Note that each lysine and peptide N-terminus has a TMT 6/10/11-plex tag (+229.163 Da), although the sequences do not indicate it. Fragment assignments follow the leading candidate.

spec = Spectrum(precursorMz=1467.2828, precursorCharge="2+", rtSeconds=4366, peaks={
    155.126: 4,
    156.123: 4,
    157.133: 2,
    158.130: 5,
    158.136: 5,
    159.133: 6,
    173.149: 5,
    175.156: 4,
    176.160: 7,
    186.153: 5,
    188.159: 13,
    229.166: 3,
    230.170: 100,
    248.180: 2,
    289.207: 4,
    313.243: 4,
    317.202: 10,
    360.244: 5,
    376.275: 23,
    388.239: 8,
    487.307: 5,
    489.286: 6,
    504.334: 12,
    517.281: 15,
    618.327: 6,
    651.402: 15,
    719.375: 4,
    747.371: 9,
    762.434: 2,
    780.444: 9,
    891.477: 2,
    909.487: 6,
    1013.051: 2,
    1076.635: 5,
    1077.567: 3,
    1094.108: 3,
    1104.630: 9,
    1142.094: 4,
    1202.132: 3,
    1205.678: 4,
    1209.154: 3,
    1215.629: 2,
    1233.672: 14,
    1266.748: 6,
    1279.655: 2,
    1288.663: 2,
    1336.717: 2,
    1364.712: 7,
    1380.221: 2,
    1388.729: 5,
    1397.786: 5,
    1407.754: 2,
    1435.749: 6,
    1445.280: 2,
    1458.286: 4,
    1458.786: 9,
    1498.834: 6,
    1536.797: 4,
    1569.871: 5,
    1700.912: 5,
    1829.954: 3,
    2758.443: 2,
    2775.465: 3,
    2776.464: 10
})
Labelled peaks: tag ion at 230.170 | a1 at 289.207 | b1 at 317.202 | a2 at 360.244 | y1 at 376.275 | b2 at 388.239 | y2-NH3 at 487.307 | a3 at 489.286 | y2 at 504.334 | b3 at 517.281 | b4 at 618.327 | y3 at 651.402 | a5 at 719.375 | b5 at 747.371 | y4-H2O at 762.434 | y4 at 780.444 | y5-H2O at 891.477 | y5 at 909.487 | b12²⁺ at 1013.051 | a6 at 1076.635 | b13²⁺ at 1077.567 | y12²⁺ at 1094.108 | b6 at 1104.630 | b14²⁺ at 1142.094 | a7 at 1205.678 | y14²⁺ at 1209.154 | b15²⁺ at 1215.629 | b7 at 1233.672 | y6 at 1266.748 | b16²⁺ at 1279.655 | a8 at 1336.717 | b8 at 1364.712 | y7 at 1397.786 | a9 at 1407.754 | b9 at 1435.749 | prec-H2O²⁺ at 1458.286 | prec-NH3²⁺ at 1458.786 | y8 at 1498.834 | b10 at 1536.797 | y9 at 1569.871 | y10 at 1700.912 | y11 at 1829.954
Interpretation: SAETEKEMATMKEEFQK (very strong, 99%)
Modified residues: only the fixed ones
Elemental formula: C116[13C]16H217N25[15N]4O40S2
Precursor mass error: -6.4 ppm
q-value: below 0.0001
Measured neutral mass: 2932.551 Da

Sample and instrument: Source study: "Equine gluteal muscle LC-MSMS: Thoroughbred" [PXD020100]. organism=Equus caballus. Recorded for this sample: strain: Thoroughbred; material: gluteus medius muscle; mixed groups: 5 RER-susceptible and 5 control horses in one TMT11 multiplex. The digestion used trypsin. The mass spectrometer was Q Exactive HF.